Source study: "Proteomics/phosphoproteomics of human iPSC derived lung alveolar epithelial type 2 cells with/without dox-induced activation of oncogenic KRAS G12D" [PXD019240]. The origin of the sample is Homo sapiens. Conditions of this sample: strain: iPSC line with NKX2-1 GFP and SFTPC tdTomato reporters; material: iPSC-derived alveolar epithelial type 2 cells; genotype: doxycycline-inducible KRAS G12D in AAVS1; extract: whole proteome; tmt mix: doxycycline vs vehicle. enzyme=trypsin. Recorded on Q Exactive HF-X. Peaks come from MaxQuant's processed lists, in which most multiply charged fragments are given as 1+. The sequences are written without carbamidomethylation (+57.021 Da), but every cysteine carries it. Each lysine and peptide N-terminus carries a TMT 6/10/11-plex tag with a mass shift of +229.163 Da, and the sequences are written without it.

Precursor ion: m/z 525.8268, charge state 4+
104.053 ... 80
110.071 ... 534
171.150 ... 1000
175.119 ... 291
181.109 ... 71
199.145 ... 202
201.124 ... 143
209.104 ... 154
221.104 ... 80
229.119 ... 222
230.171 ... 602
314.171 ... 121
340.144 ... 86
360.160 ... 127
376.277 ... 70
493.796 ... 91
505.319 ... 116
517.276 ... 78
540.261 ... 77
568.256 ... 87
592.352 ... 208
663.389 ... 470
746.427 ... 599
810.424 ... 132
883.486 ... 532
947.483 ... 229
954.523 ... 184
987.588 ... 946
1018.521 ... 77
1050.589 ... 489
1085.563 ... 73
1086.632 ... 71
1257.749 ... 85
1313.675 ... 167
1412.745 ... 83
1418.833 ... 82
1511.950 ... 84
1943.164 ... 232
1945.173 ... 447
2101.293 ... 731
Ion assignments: 175.12 is y1; 230.17 is whole tag; 1086.63 is b5; 1257.75 is y9
Best match: QQKENLGQALKR (confidence 90%)
PTMs: only the fixed ones
Monoisotopic mass: 2099.2784 Da
Cleavages seen: 3 of 11
Organism: Homo sapiens
Neutral mass: 2099.278 Da
Order not fixed by the main ion series: Q1-K3, E4-N5, L6-K11